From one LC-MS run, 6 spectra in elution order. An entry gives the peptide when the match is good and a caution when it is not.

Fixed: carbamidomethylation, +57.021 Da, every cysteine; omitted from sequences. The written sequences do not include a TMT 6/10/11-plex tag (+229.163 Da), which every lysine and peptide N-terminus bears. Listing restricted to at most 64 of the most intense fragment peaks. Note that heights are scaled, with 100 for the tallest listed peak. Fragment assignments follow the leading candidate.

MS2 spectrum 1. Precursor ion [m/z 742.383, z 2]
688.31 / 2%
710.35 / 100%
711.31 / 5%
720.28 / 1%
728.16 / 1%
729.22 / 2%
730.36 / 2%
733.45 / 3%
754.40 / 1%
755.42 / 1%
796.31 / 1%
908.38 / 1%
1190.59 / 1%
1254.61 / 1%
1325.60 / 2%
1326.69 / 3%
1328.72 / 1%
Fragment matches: 733.45: parent-H2O²⁺, 908.38: b6
Hits:
* PM[Oxidation]TLGYWNTR [60%]

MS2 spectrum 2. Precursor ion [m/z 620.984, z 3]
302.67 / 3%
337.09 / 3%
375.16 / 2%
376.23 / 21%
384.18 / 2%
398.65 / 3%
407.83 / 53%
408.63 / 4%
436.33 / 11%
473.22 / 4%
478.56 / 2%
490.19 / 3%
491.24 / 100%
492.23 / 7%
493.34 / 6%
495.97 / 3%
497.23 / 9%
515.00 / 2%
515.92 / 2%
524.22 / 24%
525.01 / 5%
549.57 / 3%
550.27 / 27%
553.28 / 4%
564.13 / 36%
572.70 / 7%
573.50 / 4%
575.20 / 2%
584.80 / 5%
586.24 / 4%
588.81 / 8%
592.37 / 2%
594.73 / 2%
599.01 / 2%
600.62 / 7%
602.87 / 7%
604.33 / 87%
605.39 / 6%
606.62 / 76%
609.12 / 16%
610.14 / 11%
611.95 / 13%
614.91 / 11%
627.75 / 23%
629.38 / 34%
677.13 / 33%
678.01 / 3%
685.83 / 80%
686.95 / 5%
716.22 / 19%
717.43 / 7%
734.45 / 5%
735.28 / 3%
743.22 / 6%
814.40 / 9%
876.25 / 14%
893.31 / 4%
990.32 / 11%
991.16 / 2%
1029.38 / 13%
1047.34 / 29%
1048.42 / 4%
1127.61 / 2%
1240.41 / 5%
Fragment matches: 491.24: y2, 604.33: y3, 685.83: b9²⁺, 407.83: y5²⁺, 629.38: b8²⁺, 1047.34: b6, 524.22: b6²⁺, 376.23: y1, 716.22: b3, 876.25: b4, 1029.38: b6-H2O, 990.32: b5, 436.33: y6²⁺, 614.91: parent-H2O³⁺, 814.40: y5, 572.70: b7²⁺, 492.23: y2 iso1, 605.39: y3 iso1, 743.22: b10²⁺, 1240.41: b8-NH3, 586.24: y3-H2O, 473.22: y2-H2O, 1048.42: b6 iso1, 553.28: b2, 302.67: y3²⁺, 991.16: b5 iso1
Hits:
* CYYCNGPILDK [99%]

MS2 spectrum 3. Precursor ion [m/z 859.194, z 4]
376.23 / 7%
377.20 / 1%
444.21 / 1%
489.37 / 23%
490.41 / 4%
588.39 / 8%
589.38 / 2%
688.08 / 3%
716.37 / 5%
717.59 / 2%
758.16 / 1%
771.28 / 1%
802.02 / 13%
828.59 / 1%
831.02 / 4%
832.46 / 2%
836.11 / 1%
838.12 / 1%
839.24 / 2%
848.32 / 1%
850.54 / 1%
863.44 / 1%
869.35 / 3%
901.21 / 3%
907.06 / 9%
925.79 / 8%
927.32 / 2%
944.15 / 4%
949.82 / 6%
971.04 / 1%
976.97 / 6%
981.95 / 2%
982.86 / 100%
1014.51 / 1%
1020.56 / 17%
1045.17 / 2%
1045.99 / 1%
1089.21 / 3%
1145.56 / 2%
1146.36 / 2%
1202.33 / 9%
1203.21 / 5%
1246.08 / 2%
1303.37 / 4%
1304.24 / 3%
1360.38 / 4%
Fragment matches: 489.37: y2, 1202.33: b20²⁺, 588.39: y3, 376.23: y1, 716.37: y4, 490.41: y2 iso1, 1045.17: b17²⁺, 1145.56: b19²⁺, 589.38: y3 iso1, 377.20: y1 iso1
Hits:
* VVTIEGVDSNMCCGTHVSNLSDLQVIK [90%]

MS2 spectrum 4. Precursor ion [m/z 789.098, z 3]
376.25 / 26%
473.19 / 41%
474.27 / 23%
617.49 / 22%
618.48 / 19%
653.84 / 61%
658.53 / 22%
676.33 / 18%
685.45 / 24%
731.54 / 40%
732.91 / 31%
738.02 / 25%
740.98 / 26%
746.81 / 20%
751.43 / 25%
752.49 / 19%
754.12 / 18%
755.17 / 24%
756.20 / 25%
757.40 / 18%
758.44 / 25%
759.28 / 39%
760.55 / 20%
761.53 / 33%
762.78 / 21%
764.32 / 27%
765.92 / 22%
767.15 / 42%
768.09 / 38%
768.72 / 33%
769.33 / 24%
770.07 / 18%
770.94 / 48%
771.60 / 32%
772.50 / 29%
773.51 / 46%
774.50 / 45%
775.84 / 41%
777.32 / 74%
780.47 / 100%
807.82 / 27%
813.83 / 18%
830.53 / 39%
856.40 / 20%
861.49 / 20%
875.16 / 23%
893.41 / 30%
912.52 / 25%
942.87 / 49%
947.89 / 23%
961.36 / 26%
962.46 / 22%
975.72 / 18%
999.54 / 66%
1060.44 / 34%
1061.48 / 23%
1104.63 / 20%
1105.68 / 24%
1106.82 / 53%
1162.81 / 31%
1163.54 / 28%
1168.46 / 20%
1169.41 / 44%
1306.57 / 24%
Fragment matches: 653.84: y12²⁺, 942.87: b16²⁺, 473.19: a3, 731.54: b5, 830.53: b6, 1060.44: b8, 768.72: y14²⁺, 893.41: b15²⁺, 807.82: b13²⁺, 376.25: y7²⁺, 961.36: y18²⁺ or b7, 751.43: y7, 685.45: b11²⁺, 1061.48: b8 iso1, 1168.46: y11, 676.33: b11-H2O²⁺ or y6-H2O
Hits:
* TIGVMVMVHGDNMGLVLPPR [90%]

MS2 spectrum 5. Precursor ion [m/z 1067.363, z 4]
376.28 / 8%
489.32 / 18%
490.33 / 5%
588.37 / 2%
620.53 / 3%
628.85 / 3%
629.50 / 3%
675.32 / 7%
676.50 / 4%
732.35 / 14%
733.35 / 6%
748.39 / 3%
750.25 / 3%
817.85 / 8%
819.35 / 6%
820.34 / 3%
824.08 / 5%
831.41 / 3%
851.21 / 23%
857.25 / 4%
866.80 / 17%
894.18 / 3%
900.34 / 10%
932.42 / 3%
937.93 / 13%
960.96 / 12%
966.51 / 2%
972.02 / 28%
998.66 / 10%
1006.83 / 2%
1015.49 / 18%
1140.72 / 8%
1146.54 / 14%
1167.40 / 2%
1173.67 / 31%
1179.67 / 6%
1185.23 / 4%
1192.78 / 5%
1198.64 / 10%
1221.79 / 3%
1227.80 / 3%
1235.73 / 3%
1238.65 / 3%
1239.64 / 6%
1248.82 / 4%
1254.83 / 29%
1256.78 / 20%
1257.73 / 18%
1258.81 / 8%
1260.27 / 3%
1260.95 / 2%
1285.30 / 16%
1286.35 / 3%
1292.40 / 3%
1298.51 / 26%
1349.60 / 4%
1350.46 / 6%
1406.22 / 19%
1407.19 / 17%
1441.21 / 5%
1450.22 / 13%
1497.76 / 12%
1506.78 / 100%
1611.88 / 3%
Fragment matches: 1173.67: y32³⁺, 972.02: b17²⁺, 1256.78: y10, 1406.22: b25²⁺, 1257.73: y10 iso1, 489.32: y2, 1015.49: b18²⁺, 866.80: b15²⁺, 732.35: y5, 376.28: y1, 675.32: y4, 1239.64: y10-NH3, 733.35: y5 iso1, 819.35: b6, 490.33: y2 iso1, 820.34: b6 iso1, 932.42: y7, 831.41: y6, 748.39: b5, 1238.65: y10-H2O, 628.85: y10²⁺, 588.37: y3
Hits:
* NSFGLAPAAPLQVHVPLSPNQTVEISLPLNTVGSVLK [90%]

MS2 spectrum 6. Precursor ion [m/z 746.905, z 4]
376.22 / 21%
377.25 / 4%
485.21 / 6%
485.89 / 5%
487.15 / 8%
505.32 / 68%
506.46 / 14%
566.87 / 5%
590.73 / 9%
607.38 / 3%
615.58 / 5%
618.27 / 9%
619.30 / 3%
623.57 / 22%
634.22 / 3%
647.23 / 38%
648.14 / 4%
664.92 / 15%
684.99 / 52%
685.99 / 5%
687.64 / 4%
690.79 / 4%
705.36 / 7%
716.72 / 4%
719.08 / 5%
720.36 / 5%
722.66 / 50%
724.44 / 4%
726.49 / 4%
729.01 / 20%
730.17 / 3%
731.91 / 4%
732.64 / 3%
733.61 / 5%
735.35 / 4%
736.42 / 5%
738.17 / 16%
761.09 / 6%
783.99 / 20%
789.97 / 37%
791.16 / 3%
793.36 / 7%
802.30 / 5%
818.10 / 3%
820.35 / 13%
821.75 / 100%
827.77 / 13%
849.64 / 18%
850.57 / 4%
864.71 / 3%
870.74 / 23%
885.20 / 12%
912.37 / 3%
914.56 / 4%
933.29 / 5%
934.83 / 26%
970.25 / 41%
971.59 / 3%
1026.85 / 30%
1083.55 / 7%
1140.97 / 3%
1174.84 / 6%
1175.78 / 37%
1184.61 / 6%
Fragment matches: 505.32: y2, 970.25: b15²⁺, 1026.85: b16²⁺, 934.83: b14²⁺, 376.22: y1, 729.01: b10²⁺, 783.99: b11-H2O²⁺, 849.64: b12²⁺, 664.92: b9²⁺, 506.46: y2 iso1, 820.35: y5, 885.20: b13²⁺, 618.27: y3, 487.15: y2-H2O, 705.36: y4, 735.35: b4-H2O, 619.30: y3 iso1
Hits:
* EHEQTDPYVQQIAVAILDSLEK [99%]

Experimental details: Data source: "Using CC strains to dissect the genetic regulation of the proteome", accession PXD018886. Species sampled: Mus musculus. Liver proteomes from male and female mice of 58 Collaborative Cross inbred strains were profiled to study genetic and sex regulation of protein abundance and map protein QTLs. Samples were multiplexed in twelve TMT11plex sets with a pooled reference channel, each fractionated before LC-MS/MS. Sample details: material: liver; strain: Collaborative Cross inbred strains (mixed); mixed: 10 Collaborative Cross mice of both sexes plus pooled reference channel. Digested with trypsin. MS2 spectra: CID, acquired on Orbitrap Fusion Lumos. Fragment masses are of low resolution, good to about 0.5 m/z.